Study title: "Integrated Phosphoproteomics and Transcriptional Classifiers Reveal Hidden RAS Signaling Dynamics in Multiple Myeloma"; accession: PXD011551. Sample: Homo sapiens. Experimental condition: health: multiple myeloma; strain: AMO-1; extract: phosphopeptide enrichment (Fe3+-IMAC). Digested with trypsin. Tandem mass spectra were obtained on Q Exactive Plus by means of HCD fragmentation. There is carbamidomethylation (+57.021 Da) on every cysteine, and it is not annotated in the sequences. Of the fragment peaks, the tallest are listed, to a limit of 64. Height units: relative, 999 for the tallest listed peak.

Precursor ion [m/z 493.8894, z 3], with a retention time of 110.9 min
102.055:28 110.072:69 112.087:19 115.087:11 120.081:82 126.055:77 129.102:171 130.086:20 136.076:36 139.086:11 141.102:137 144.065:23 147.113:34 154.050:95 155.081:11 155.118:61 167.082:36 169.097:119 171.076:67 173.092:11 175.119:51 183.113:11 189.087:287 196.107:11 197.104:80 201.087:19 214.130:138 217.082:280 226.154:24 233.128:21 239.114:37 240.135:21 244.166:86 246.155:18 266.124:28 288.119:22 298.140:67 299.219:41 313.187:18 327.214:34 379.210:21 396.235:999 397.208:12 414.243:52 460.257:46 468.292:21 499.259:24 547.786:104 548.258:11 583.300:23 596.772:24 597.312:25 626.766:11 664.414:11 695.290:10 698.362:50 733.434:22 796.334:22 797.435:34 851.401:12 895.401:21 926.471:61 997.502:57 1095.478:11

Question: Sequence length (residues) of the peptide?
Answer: A total of 13 residues.

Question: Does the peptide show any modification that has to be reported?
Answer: Yes. Modification list: phosphorylation on S11.

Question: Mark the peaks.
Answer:
y_1 +K: 147.11
y_2 +P: 244.17
y_5 +HFS(ph): 695.29
y_6 +T: 796.33
y_7 +V: 895.40
y_9 +AE: 1095.48
y_10²⁺ +P: 596.77
b_2 +SE: 217.08
b_3 +A: 288.12
y_1-H2O: 129.10
y_1-NH3: 130.09
y_2-H2O: 226.15
y_3-H3PO4: 313.19
y_4-H3PO4: 460.26
y_5-H3PO4: 597.31
y_6-H3PO4: 698.36
y_7-H3PO4: 797.44
y_8-H3PO4: 926.47
y_9-H3PO4: 997.50
y_9-H3PO4²⁺: 499.26
y_10-H3PO4²⁺: 547.79
y_11-H3PO4²⁺: 583.30
a_2: 189.09
internal-APA: 240.14
internal-EAP: 298.14
internal-PAEV: 397.21
Imm-E: 102.06
Imm-H: 110.07
Imm-F: 120.08

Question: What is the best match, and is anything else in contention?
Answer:
#1 SEAPAEVTHFS(ph)PK (confidence 99%)

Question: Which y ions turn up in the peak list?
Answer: y1, y2, y5, y6, y7, y9 and y10.

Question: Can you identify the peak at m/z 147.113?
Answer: The peak at m/z 147.113 is y_1: the last residue (K), charge 1+.